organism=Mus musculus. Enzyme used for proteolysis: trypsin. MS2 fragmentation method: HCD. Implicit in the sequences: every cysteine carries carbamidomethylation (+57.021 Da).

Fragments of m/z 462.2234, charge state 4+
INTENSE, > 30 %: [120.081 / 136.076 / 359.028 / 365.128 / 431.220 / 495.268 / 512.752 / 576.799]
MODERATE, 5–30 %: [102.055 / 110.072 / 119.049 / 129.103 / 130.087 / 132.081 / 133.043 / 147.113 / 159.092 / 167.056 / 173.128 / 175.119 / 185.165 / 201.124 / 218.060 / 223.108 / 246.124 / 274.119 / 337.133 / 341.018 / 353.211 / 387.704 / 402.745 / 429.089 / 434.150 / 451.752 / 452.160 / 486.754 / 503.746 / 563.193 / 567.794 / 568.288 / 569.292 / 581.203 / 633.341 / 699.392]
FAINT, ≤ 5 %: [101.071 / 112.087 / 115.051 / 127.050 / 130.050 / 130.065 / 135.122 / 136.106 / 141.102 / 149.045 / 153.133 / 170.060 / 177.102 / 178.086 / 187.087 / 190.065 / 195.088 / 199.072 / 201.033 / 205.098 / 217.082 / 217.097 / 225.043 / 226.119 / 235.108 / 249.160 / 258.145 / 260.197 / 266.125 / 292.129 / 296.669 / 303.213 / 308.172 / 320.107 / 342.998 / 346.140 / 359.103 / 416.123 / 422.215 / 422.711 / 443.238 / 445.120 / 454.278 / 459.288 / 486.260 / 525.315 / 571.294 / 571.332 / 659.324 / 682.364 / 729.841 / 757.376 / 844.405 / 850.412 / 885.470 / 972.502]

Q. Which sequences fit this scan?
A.
* CGFSELYSWQRERK | 0.99

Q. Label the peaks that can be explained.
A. 147.113 is y1; 303.213 is y2; 451.752 is y6 2+; 495.268 is y7 2+; 576.799 is y8 2+; 633.341 is y9 2+; 422.215 is y13 4+; 218.060 is b2; 365.128 is b3; 452.160 is b4; 581.203 is b5; 129.103 is y1-H2O; 130.087 is y1-NH3; 571.332 is y4-NH3; 699.392 is y5-NH3; 885.470 is y6-NH3; 443.238 is y6-NH3 2+; 972.502 is y7-NH3; 486.260 is y7-H2O 2+; 486.754 is y7-NH3 2+; 567.794 is y8-H2O 2+; 568.288 is y8-NH3 2+; 434.150 is b4-H2O; 563.193 is b5-H2O; 133.043 is a1; 190.065 is a2; 337.133 is a3; 177.102 is int(GF-CO); 199.072 is int(SE-H2O); 205.098 is int(GF); 217.082 is int(SE); 217.097 is int(FS-H2O); 235.108 is int(FS); 246.124 is int(SW-CO); 274.119 is int(SW); 292.129 is int(GFS); 101.071 is immonium Q; 102.055 is immonium E; 112.087 is immonium R-NH3; 120.081 is immonium F; 136.076 is immonium Y; 159.092 is immonium W